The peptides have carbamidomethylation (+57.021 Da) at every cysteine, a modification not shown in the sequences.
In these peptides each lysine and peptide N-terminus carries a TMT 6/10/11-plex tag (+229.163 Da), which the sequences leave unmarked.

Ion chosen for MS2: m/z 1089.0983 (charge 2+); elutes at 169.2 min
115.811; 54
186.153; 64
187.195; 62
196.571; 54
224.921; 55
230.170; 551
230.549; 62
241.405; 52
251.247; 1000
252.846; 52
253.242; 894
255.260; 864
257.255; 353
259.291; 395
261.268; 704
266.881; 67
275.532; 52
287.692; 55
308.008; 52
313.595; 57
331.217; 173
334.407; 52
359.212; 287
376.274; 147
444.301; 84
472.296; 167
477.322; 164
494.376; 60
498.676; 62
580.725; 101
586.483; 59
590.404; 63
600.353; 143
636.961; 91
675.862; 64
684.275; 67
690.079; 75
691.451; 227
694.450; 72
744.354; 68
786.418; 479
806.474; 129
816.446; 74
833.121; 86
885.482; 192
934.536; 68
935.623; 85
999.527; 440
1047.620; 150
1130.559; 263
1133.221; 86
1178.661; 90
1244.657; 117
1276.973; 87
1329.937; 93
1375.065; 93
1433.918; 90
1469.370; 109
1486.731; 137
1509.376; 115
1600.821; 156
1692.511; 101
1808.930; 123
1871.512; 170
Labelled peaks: 230.170: intact tag | 331.217: a(1) | 359.212: b(1) | 376.274: y(1) | 444.301: a(2) | 472.296: b(2) | 477.322: y(2) | 590.404: y(3) | 600.353: b(3) | 691.451: y(4) | 786.418: b(5) | 806.474: y(5) | 885.482: b(6) | 934.536: y(6) | 999.527: b(7) | 1047.620: y(7) | 1130.559: b(8) | 1178.661: y(8) | 1486.731: b(11)
What it could be:
#1 ELQGEVNMLQDTLTK (almost certain, 99%)
Modifications: only the fixed ones
Elemental formula: C88[13C]8H163N21[15N]2O31S
Theoretical neutral mass: 2176.1815 Da
Precursor error: +0.2 ppm
Explained intensity: 35%
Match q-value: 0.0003
Organism: Mytilus galloprovincialis
Residues whose order the peaks leave open: G4-E5

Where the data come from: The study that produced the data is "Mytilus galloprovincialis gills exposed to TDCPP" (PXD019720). Sample: Mytilus galloprovincialis. Conditions of this sample: run type: fraction series; material: gills; mixed conditions: control, solvent control (acetone) and TDCPP 10 µg/L at 7 and 28 days; extract: high pH reversed-phase peptide fraction; fraction: fraction 4. The protease here was trypsin. MS instrument: LTQ Orbitrap Elite.